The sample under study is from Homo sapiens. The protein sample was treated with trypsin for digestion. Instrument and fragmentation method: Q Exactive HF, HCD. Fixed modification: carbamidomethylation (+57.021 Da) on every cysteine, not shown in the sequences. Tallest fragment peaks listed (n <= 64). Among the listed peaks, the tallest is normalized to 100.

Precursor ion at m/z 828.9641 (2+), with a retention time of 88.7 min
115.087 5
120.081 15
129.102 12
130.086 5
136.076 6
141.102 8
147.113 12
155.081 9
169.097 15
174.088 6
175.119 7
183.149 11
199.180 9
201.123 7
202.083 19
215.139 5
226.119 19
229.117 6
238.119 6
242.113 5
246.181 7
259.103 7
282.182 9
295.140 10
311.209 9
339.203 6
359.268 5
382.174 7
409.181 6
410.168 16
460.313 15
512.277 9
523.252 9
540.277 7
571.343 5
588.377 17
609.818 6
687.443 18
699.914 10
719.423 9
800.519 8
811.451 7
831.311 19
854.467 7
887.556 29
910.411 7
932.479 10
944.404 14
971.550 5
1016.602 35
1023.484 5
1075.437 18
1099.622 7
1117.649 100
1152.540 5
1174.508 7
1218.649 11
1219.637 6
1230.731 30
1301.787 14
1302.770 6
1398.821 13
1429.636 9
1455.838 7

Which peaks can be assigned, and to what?
129.10 (y1-H2O), 130.09 (y1-NH3), 141.10 (PA-CO internal), 147.11 (y1), 155.08 (GP internal), 169.10 (PA internal), 174.09 (a2), 201.12 (SL internal), 202.08 (b2), 215.14 (LT internal), 226.12 (GPA internal), 242.11 (SGP internal), 246.18 (y2), 259.10 (b3), 282.18 (PAL internal), 339.20 (GPAL internal), 359.27 (y3), 409.18 (b5-H2O), 410.17 (b5-NH3), 460.31 (y4), 523.25 (b6-NH3), 540.28 (b6), 571.34 (y5-NH3), 588.38 (y5), 687.44 (y6), 699.91 (y13++), 719.42 (y14-H2O++), 800.52 (y7), 887.56 (y8), 1016.60 (y9), 1099.62 (y10-H2O), 1117.65 (y10), 1230.73 (y11), 1301.79 (y12), 1398.82 (y13), 1455.84 (y14)

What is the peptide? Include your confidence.
NSGPALTESLVQTLVK
Match confidence: 0.99

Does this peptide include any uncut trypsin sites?
Missed sites: 0.